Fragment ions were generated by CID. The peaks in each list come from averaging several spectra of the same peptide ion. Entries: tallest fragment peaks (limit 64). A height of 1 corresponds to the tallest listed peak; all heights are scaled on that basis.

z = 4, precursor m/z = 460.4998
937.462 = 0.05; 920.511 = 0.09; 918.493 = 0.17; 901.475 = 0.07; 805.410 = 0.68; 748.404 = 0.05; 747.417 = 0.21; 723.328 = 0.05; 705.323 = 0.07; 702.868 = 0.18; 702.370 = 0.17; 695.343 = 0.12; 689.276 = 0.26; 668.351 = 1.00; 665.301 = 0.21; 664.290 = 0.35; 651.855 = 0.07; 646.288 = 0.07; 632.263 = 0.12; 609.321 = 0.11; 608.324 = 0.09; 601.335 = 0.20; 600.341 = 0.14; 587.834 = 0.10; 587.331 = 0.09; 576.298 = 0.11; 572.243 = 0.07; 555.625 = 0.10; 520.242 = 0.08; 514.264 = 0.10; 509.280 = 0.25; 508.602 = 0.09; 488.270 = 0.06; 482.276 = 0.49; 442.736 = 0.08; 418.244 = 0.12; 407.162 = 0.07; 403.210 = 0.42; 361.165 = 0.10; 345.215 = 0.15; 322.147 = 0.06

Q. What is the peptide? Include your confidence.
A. NALHTEGVVIHWHGIR
Certainty: 0.99
Runners-up: nothing close

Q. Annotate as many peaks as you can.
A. 345.215: y3 | 403.210: y6^2+ | 482.276: y4 | 509.280: y8^2+ | 514.264: y13^3+ | 520.242: b5-17 | 555.625: b15^3+ | 587.331: y10^2+ | 587.834: y10^2+ iso1 | 651.855: y11^2+ | 668.351: y5 | 695.343: a7 | 702.370: y12^2+ | 702.868: y12^2+ iso1 | 705.323: b7-18 | 723.328: b7 | 805.410: y6 | 901.475: y7-17 | 918.493: y7